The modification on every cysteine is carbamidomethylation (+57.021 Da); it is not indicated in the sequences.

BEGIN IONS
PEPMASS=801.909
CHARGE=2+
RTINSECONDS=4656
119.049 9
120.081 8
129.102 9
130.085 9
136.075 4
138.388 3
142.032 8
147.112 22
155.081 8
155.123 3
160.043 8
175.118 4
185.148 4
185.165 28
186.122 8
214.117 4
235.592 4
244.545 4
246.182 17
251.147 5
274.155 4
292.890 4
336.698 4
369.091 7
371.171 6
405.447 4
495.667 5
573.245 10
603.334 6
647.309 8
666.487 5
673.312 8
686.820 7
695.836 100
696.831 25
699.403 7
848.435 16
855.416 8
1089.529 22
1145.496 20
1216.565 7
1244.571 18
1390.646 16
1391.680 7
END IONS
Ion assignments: 695.84 (y12 2+) | 185.17 (a2) | 1089.53 (y9) | 147.11 (y1) | 246.18 (y2) | 1390.65 (y12) | 129.10 (y1-H2O) | 130.09 (y1-NH3) | 120.08 (immonium F) | 855.42 (y7) | 673.31 (internal PGFSFH) | 155.08 (internal PG) | 647.31 (y11 2+) | 686.82 (y12-H2O 2+) | 603.33 (y5)
Rank 1: VLPGFSFHDVEEVK
Probability correct: 99%
Other possibilities: nothing close
Modifications: none
Elemental formula: C75H111N17O22
Bond coverage: 7 of 13
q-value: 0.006
Source protein: Prolyl 3,4-dihydroxylase TPA1 (TPA1, P40032)
Location: 220-233
Species: Saccharomyces cerevisiae

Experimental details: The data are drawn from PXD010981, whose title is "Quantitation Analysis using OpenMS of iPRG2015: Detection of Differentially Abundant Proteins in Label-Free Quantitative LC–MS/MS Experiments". The sample material stems from Saccharomyces cerevisiae. Benchmark study testing how statistical analysis affects the detection of differentially abundant proteins in label-free LC-MS/MS. Four samples with a constant yeast tryptic digest background were spiked with six proteins at different known amounts, and each sample was analysed in three acquisitions. This project holds the OpenMS analysis exported to mzTab. The digesting enzyme was trypsin. Instrument = Q Exactive; fragmentation = HCD.